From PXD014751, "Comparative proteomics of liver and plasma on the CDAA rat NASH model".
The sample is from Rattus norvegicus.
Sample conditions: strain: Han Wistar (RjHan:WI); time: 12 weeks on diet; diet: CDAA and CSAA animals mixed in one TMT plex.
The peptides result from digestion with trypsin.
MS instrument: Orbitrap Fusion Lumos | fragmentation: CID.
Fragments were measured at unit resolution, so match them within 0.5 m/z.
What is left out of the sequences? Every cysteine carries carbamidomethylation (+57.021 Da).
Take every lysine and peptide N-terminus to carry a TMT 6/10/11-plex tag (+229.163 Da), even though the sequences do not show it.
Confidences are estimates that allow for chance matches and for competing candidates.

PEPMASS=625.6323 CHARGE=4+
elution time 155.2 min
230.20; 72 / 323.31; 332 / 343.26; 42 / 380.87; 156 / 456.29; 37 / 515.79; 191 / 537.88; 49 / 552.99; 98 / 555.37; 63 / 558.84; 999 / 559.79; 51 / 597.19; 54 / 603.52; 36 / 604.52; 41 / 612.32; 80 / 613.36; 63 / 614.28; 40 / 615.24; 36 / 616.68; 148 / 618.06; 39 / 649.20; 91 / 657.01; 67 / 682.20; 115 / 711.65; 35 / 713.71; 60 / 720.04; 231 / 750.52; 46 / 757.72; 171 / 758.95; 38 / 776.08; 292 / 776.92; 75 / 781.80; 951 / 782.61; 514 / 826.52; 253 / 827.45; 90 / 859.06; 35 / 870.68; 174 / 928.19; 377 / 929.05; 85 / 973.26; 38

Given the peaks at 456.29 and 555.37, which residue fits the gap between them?
Here the gap is 99.08, a match for valine (V) with its residue mass of 99.07.

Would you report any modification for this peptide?
No.

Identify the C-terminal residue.
Arginine [R].

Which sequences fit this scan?
LLVGVDEKLNAEDIKR
Match probability: 99%

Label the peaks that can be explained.
558.84 is y10³⁺; 928.19 is b13²⁺; 323.31 is y3²⁺; 776.08 is b15³⁺; 826.52 is b6; 720.04 is y15³⁺; 515.79 is y9³⁺; 870.68 is b12²⁺; 380.87 is y4²⁺; 682.20 is y14³⁺; 649.20 is y13³⁺; 827.45 is b6 M+1; 612.32 is b4; 657.01 is b8²⁺; 555.37 is b3; 597.19 is y11³⁺; 537.88 is y7²⁺; 343.26 is b1; 973.26 is y13²⁺; 456.29 is b2; 711.65 is b5

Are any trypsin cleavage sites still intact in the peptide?
After K8 and K15; 2 in total.

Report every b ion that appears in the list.
b1, b2, b3, b4, b5, b6, b8, b12, b13 and b15.

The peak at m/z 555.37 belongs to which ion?
m/z 555.37 represents b3, namely the first 3 residues (LLV), charge 1+.